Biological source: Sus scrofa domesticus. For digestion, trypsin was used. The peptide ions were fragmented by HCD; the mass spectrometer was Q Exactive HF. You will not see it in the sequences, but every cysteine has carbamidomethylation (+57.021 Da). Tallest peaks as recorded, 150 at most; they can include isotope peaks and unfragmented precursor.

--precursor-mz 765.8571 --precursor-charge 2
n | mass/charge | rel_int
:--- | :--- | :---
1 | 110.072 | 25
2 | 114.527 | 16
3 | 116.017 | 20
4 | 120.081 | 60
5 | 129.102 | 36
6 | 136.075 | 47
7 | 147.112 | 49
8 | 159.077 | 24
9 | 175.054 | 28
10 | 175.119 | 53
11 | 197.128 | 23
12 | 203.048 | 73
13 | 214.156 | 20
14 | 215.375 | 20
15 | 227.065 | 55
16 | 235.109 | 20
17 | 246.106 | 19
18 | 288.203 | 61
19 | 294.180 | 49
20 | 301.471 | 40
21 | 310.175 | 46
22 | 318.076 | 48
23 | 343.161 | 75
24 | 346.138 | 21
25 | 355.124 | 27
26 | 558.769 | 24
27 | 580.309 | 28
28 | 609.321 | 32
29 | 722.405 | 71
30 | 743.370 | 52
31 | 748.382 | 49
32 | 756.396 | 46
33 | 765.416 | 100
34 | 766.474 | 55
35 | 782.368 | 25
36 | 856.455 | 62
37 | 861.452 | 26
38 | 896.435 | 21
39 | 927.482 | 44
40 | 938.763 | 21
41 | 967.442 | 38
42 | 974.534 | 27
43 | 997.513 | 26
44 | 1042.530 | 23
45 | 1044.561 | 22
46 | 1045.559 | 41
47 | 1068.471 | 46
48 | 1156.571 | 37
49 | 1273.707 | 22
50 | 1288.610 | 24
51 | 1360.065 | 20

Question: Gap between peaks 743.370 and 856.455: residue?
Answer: gap=113.085; residue=leucine or isoleucine (L/I); residue mass=113.084

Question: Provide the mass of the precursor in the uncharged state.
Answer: It is 1529.700 Da, since (m/z − 1.00728) × 2 gives that value.

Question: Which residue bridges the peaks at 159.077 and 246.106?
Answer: Measured gap 87.029 versus residue mass 87.032: a match to serine (S).

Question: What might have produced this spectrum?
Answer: TGSENDALYEYLR
Confidence in the match: confident, 99%
Other candidates: none found

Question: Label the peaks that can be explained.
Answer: 136.075: immonium Y, 159.077: b2, 175.119: y1, 246.106: b3, 288.203: y2, 580.309: y4, 743.370: y5, 856.455: y6, 927.482: y7, 1042.530: y8, 1156.571: y9

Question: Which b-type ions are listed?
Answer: b2 and b3.

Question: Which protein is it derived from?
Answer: C-type lectin domain family 3 member B (CLEC3B, A0A4X1TEJ3), residues 110 to 122.

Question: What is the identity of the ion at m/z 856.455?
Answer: At m/z 856.455 the ion is y6, which denotes the last 6 residues (LYEYLR), charge 1+.